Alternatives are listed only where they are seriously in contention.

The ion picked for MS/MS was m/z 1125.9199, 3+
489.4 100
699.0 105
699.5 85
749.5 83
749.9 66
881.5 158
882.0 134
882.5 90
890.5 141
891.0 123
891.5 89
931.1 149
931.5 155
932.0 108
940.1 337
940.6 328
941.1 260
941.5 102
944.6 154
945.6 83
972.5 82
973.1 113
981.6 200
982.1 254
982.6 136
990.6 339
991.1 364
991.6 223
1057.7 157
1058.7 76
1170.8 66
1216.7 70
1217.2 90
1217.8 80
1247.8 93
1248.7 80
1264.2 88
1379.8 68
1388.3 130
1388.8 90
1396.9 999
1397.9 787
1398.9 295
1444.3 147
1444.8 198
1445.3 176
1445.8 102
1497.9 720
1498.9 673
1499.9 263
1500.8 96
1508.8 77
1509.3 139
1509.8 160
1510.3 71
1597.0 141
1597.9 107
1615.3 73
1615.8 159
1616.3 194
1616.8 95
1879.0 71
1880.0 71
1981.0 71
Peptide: TPAMLTHPITAISDDGSAVTPEILDQVLENVK
Confidence: probable
Not ruled out: none close
Modifications: none
Calculated mass: 3374.7279 Da
Share of listed intensity explained: 56%
Precursor neutral mass: 3374.738 Da
Order taken from the database: T1-P8, I9-I12, S13-A18, P21-E22, D25-L28, N30-V31
Interpreted peaks: 1396.9 y12, 1397.9 y12 M+1, 1497.9 y13, 1498.9 y13 M+1, 990.6 b20^2, 940.1 b19^2, 981.6 b20-18^2, 1615.8 b31^2, 881.5 b18-18^2, 1057.7 y9, 944.6 y8, 931.1 b19-18^2, 1444.3 b28^2, 1597.0 y14, 890.5 b18^2, 1597.9 y14 M+1, 699.0 y12^2, 489.4 y4, 1247.8 b12, 1264.2 y24^2, 749.5 y13^2, 945.6 y8 M+1, 1248.7 b12 M+1, 1508.8 b29^2, 1058.7 y9 M+1, 1879.0 b19, 1880.0 b19 M+1, 1216.7 b24^2, 1379.8 y12-17, 1170.8 y10

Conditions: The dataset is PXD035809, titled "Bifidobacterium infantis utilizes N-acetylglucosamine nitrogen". The study covers Bifidobacterium longum subsp. infantis and Bifidobacterium longum subsp. infantis ATCC 15697 = JCM 1222 = DSM 20088. Recorded for this sample: strain: ATCC 15697 (UMA 272); material: cells; medium: modified MRS with L-cysteine 0.03% only; time: mid-exponential phase. Digestion: trypsin. Spectrometer: Orbitrap Fusion. Fragment tolerance: 0.5 m/z.